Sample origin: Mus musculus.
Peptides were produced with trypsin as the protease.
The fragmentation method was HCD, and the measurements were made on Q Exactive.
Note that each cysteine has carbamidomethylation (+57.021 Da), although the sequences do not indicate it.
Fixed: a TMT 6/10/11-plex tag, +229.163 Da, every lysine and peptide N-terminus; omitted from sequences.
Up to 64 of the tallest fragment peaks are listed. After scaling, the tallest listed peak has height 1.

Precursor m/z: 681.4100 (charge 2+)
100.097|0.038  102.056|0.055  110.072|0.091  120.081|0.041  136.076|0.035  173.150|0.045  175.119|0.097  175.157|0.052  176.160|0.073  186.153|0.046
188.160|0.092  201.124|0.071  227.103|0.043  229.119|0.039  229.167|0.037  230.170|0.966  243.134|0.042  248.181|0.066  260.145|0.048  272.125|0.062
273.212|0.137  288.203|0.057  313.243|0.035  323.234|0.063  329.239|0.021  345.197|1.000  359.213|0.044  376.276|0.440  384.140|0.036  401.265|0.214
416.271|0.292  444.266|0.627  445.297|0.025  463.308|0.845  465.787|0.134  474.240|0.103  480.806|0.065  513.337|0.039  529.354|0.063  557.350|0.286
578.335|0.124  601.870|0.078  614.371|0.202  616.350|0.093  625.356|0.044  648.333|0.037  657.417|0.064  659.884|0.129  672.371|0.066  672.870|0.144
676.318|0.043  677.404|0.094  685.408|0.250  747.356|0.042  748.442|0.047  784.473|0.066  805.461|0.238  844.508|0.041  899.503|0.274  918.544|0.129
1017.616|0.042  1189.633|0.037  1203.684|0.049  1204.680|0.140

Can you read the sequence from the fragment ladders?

The precursor ion (m/z 681.4100, charge 2+) has a neutral mass of 1360.805 Da.

Take water plus a proton (19.018) as the start and read the y series from the C-terminus:
y1 376.276: +357.258 = K(+229.16)
y2 463.308: +87.032 = S
y3 578.335: +115.027 = D
y4 677.404: +99.069 = V
y5 748.442: +71.038 = A
y6 805.461: +57.019 = G
y7 918.544: +113.083 = L/I
y8 1017.616: +99.072 = V
Intact peptide (MH+) less the final y ion: 344.20 = D with the terminal +229.16

b series read N-terminus first; origin at a proton (1.007):
b1 345.197: +344.190 = D with the terminal +229.16
b2 444.266: +99.069 = V
b3 557.350: +113.084 = L/I
b4 614.371: +57.021 = G
b5 685.408: +71.037 = A
b6 784.473: +99.065 = V
b7 899.503: +115.030 = D
Gap from the last b ion to MH+ - H2O: 444.30 = a gap that fits K(+229.16) + S (order open)

The assignment is DVIGAVDSK, and calculation gives its mass as 1360.797 Da. The ladders do not distinguish L from I.

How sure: 0.99
Ions assigned:
whole tag: 230.17
b1: 345.20
y1: 376.28
a2: 416.27
b2: 444.27
y2-H2O: 445.30
y2: 463.31
a3: 529.35
b3: 557.35
y3: 578.34
b4: 614.37
a5: 657.42
y4: 677.40
b5: 685.41
y5: 748.44
b6: 784.47
y6: 805.46
b7: 899.50
y7: 918.54
y8: 1017.62